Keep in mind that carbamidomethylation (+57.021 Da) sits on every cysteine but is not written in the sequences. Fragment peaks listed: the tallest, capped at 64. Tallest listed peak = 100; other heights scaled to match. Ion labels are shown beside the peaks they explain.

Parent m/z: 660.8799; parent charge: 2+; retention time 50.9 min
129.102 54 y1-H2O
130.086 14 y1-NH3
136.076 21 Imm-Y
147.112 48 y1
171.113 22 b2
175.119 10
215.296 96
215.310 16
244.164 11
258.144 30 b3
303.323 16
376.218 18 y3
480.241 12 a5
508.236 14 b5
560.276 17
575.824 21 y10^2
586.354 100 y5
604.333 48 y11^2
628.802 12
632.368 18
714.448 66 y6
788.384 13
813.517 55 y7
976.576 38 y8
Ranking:
#1 LGSSYVKPITQK (99%)
Modifications: none; Calculated monoisotopic mass: 1319.7449 Da; Precursor error: +0.3 ppm; Explained intensity: 73%; Protein: DNA gyrase subunit B (gyrB, B9L737); Precursor neutral mass: 1319.745 Da

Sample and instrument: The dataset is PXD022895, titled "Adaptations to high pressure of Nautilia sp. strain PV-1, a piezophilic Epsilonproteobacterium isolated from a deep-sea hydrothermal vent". Species: Nautilia sp. PV-1. Cells lysed in Laemmli buffer with sonication and urea, SDS-PAGE gel bands trypsin-digested, peptides desalted on a precolumn and separated on a 75 µm nano column; label-free spectral counting on Q Exactive HF with nanoelectrospray. Sample details: strain: PV-1; material: cells; genome: NZ_CP026530. Peptides were generated by digestion with trypsin. The mass spectrometer used for acquisition was Q Exactive HF.